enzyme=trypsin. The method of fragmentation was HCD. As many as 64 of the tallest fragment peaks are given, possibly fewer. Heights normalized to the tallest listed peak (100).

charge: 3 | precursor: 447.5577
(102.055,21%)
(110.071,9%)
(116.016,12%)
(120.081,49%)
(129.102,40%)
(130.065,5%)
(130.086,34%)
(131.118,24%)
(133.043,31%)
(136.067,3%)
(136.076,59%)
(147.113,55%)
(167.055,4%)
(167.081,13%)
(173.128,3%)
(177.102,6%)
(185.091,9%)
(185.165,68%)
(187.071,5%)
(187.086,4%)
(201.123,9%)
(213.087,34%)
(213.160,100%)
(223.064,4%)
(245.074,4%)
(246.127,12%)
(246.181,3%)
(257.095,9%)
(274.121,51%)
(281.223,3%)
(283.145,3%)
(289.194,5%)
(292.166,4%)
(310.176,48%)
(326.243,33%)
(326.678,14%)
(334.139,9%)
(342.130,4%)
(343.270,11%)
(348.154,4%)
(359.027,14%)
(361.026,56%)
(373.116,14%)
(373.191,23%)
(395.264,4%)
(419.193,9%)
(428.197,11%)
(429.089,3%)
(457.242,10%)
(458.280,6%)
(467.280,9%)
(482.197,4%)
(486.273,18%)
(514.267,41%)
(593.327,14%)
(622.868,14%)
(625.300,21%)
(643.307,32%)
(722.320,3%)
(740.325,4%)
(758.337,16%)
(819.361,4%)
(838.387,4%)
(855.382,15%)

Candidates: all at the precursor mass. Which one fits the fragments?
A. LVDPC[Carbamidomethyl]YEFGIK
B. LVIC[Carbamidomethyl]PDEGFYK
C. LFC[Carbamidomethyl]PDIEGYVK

B. Compare the matched b and y ions: 3 for A, 11 for B and 2 for C.

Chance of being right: 0.99
Peak identities:
- immonium E, 102.055
- immonium F, 120.081
- y1-H2O, 129.102
- y1-NH3, 130.086
- immonium C(cam), 133.043
- immonium Y, 136.076
- y1, 147.113
- internal PD-CO, 185.091
- a2, 185.165
- internal EG, 187.071
- internal PD, 213.087
- b2, 213.160
- internal DE, 245.074
- internal IC[Carbamidomethyl]-CO, 246.127
- internal IC[Carbamidomethyl], 274.121
- y2-H2O, 292.166
- y2, 310.176
- b3, 326.243
- internal EGF, 334.139
- internal PDE, 342.130
- internal C[Carbamidomethyl]PD, 373.116
- internal VIC[Carbamidomethyl], 373.191
- y7-H2O^2+, 419.193
- y7^2+, 428.197
- y3, 457.242
- a4, 458.280
- b4, 486.273
- y4, 514.267
- y5-H2O, 625.300
- y5, 643.307
- y6-H2O, 740.325
- y6, 758.337
- y7, 855.382